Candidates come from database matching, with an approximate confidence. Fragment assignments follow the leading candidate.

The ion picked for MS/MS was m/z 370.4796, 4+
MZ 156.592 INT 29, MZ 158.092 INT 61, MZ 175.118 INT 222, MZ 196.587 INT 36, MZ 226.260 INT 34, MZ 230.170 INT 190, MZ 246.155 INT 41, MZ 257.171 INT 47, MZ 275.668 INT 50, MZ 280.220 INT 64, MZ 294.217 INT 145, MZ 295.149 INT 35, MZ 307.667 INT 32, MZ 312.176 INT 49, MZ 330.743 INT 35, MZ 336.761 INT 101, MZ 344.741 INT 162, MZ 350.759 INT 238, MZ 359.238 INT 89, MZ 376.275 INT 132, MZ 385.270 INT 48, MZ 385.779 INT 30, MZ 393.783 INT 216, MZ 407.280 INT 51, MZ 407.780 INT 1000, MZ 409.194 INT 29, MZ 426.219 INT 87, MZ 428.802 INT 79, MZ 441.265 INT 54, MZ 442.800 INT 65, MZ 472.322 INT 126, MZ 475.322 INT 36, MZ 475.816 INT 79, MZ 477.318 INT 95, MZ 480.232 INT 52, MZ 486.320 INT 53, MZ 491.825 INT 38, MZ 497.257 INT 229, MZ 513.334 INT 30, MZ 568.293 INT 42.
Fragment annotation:
156.59 → y2^2
158.09 → y1-NH3
175.12 → y1
230.17 → intact tag
294.22 → b1^2
295.15 → y2-NH3
312.18 → y2
350.76 → b2^2
407.78 → b3^2
409.19 → y3-NH3
426.22 → y3
480.23 → y4-NH3
491.83 → b5^2
497.26 → y4
568.29 → y5
Candidate: [TMT6plex]-K[TMT6plex]LNPAANHR - confident, 99%
Formula: C59[13C]8H113N19[15N]2O16
Intensity explained: 58%
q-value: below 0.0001
Source protein: Glycerophosphodiester phosphodiesterase 1 (GDE1, Q9NZC3)
Protein's organism: Homo sapiens
Order not shown by the fragments: none

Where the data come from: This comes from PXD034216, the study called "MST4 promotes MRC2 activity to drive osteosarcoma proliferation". The sample analysed here came from Homo sapiens. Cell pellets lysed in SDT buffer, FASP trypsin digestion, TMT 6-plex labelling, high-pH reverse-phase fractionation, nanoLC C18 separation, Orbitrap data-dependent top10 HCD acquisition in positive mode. Recorded for this sample: strain: SaOS-2; material: osteosarcoma cells; tmt mix: MST4 overexpression and empty vector control, three replicates each. Digestion enzyme: trypsin. MS/MS on Orbitrap Fusion, fragmentation by HCD.